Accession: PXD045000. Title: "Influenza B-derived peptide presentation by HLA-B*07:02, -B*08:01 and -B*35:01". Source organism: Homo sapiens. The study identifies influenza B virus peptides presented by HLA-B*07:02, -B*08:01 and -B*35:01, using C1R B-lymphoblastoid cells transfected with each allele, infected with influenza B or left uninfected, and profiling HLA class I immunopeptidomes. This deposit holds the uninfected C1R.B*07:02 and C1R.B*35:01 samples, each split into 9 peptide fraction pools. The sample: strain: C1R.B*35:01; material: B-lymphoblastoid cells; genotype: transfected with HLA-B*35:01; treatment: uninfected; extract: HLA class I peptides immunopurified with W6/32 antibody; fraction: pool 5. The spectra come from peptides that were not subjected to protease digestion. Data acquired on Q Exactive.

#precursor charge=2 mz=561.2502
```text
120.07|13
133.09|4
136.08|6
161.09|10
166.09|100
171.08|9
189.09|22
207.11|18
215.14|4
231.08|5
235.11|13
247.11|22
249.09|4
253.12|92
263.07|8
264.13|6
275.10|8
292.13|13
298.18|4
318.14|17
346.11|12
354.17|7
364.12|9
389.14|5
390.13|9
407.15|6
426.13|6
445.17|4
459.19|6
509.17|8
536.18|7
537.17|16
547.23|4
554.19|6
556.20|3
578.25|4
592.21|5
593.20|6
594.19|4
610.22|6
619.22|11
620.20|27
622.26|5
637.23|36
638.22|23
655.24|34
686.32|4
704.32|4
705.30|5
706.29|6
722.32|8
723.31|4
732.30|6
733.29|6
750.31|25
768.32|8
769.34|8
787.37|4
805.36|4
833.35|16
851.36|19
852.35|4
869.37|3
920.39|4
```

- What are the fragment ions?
  166.09	y1
253.12	y2
354.17	y3
292.13	b2
407.15	b3
554.19	b4
655.24	b5
768.32	b6
869.37	b7
235.11	y2-H2O
275.10	b2-NH3
389.14	b3-H2O
390.13	b3-NH3
536.18	b4-H2O
537.17	b4-NH3
637.23	b5-H2O
638.22	b5-NH3
750.31	b6-H2O
851.36	b7-H2O
852.35	b7-NH3
264.13	a2
161.09	internal-TS-CO
171.08	internal-TS-H2O
189.09	internal-TS
215.14	internal-TL
231.08	internal-M(ox)T-H2O
249.09	internal-M(ox)T
263.07	internal-DM(ox)
346.11	internal-DM(ox)T-H2O
364.12	internal-DM(ox)T
426.13	internal-YDM(ox)
136.08	Imm-Y

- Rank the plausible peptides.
  QYDM(ox)TLTSF
Probability: 99%

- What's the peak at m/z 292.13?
  That peak, m/z 292.13, is b2: the first 2 residues (QY), charge 1+.

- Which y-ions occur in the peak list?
  y1, y2 and y3.